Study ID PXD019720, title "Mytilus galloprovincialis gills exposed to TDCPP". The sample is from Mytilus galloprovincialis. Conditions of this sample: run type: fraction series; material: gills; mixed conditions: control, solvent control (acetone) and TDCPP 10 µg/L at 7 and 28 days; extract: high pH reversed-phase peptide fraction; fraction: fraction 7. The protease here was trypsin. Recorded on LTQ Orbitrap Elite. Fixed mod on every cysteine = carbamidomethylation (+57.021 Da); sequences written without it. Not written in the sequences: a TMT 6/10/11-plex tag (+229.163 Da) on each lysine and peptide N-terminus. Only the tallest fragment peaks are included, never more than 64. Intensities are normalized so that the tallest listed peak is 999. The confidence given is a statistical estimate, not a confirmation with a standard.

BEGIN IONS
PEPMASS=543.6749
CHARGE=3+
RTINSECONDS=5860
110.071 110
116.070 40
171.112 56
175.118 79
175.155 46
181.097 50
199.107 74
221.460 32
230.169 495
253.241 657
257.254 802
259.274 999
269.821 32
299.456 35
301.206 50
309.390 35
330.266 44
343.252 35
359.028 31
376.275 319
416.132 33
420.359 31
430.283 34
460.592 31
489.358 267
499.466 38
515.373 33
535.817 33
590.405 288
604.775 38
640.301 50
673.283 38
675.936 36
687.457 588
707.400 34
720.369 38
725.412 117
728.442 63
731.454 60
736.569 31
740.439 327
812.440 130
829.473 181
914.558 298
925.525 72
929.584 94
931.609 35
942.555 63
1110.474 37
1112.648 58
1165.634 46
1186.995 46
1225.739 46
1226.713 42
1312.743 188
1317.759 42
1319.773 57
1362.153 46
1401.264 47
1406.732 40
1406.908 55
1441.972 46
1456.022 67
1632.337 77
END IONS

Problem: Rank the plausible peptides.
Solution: IRQDSIPTIK
Conf.: confident

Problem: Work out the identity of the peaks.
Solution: 230.169 [cleaved tag] | 343.252 [b1] | 376.275 [y1] | 489.358 [y2] | 590.405 [y3] | 687.457 [y4] | 725.412 [b4-17] | 812.440 [b5-17] | 829.473 [b5] | 914.558 [a6] | 925.525 [b6-17] | 942.555 [b6] | 1112.648 [y8-18]